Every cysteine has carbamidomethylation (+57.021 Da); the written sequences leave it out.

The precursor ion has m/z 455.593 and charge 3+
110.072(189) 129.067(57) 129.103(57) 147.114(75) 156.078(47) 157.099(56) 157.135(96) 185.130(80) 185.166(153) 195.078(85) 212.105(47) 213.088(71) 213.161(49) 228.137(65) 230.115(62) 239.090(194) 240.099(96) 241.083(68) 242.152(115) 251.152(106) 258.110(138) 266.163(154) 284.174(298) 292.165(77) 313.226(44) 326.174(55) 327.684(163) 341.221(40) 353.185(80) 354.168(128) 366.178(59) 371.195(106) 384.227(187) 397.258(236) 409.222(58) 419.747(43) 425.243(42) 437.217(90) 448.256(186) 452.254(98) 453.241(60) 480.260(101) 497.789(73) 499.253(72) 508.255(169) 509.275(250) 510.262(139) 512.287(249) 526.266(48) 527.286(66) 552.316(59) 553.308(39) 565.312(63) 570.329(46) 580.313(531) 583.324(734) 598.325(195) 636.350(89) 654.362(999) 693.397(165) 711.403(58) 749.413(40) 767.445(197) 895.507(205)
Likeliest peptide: QELVGALAADLHK (99%)
Modifications: none
Share of listed intensity explained: 87%
Bonds covered: 11 of 12
Species: Homo sapiens
Annotation: y6 654.362, y5 583.324, b6-H2O 580.313, y2 284.174, b5-H2O 509.275, y4 512.287, y3 397.258, y9 895.507, y7 767.445, b6 598.325, immonium H 110.072, y7++ 384.227, y9++ 448.256, b7-H2O 693.397, y6++ 327.684, y2-H2O 266.163, int LV-CO 185.166, b5-NH3 510.262, b2 258.110, b3-NH3 354.168, int GAL 242.152, int LH 251.152, b3 371.195, b4-H2O 452.254, b2-H2O 240.099, int AL-CO 157.135, int ADLH 437.217, y6-H2O 636.350, b3-H2O 353.185, int AL 185.130, y5++ 292.165, y1 147.114, y10++ 497.789, b2-NH3 241.083, b5 527.286, int VGA 228.137, y5-H2O 565.312, a2 230.115, b4-NH3 453.241, int DLH 366.178, b7 711.403, y1-H2O 129.103, int GA 129.067, int VG 157.099, int LV 213.161, a6 570.329, y8++ 419.747, int LVGA 341.221

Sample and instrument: The biological material was derived from Homo sapiens. Which fragmentation method? HCD.